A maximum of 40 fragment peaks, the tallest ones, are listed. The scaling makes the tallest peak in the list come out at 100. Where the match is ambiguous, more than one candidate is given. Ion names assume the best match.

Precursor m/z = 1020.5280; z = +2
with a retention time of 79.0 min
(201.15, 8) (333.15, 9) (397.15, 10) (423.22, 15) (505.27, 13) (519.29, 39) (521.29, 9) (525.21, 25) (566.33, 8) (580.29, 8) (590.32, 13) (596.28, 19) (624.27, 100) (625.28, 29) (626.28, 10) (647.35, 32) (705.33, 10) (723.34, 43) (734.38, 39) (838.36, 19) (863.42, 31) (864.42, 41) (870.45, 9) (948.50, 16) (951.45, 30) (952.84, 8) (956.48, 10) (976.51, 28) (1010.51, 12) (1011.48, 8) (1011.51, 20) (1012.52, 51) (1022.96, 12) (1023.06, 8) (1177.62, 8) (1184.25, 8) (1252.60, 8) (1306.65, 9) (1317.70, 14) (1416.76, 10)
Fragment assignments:
y5 519.29
y7 +GA 647.35
y8 +S 734.38
y9 +E 863.42
y10 +L 976.51
y13 +DLL 1317.70
y14 +V 1416.76
y18^2 948.50
b4 397.15
b5 +Q 525.21
b6 +V 624.27
b7 +V 723.34
b8 +D 838.36
b9 +L 951.45
b11 +LL 1177.62
b12 +E 1306.65
b7-H2O 705.33
a6 596.28
prec-H2O^2 1011.51
Sequence: SGHDQVVDLLLESGAPFGAK
Confidence: 99%
Alternative assignments: -
Mods: none
Molecular formula: C90H142N24O30
Intensity explained: 63%
Bond coverage: 12 of 19
Neutral mass: 2039.041 Da
Residues whose order the peaks leave open: S1-G2, H3-D4, G14-A15, P16-K20

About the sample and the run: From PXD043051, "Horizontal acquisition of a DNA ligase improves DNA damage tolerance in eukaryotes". The sample under study is from Adineta vaga. Conditions of this sample: material: whole animal soluble protein extract. Protease used: trypsin. The peptides were measured on timsTOF Pro.